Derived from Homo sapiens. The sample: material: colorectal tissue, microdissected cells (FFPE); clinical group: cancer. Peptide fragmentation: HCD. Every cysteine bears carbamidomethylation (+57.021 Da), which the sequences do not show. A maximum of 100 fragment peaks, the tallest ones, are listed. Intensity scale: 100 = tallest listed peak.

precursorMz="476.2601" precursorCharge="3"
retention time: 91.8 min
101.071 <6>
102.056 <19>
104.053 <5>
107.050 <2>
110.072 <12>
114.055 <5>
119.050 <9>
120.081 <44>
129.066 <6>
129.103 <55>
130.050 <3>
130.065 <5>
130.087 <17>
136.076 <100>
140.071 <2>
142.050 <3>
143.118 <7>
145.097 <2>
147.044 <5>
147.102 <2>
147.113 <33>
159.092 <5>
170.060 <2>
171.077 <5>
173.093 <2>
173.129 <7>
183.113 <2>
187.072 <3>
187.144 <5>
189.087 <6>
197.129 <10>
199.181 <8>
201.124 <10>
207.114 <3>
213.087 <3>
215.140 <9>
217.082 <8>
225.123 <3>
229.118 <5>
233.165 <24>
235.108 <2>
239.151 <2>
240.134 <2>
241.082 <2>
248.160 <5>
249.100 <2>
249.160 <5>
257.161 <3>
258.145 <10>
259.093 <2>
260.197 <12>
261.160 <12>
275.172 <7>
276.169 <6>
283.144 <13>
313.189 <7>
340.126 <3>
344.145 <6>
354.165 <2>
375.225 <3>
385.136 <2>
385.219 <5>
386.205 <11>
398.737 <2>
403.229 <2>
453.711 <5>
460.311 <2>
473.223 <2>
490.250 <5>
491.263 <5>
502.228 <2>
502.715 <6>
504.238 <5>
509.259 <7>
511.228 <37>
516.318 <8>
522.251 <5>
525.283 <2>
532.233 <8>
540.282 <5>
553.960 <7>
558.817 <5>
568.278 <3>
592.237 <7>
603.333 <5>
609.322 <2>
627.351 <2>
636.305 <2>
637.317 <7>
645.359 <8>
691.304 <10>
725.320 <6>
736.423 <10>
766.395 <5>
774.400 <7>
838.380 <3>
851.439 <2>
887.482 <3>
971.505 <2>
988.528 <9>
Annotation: 147.11 y1 +K; 275.17 y2 +Q; 403.23 y3 +Q; 516.32 y4 +L; 645.36 y5 +E; 774.40 y6 +E; 887.48 y7 +I; 988.53 y8 +T; 558.82 y9(2+) +K; 540.28 b4; 129.10 y1-H2O; 130.09 y1-NH3; 257.16 y2-H2O; 258.15 y2-NH3; 385.22 y3-H2O; 386.21 y3-NH3; 627.35 y5-H2O; 971.51 y8-NH3; 283.14 a2; 473.22 internal TIEE; 101.07 immonium Q; 102.06 immonium E; 120.08 immonium F; 136.08 immonium Y
Call: YFKTIEELQQK [almost certain, 99%]
Modifications: none | Mass error: +5.7 ppm | Intensity explained: 47% | Precursor neutral mass: 1425.758 Da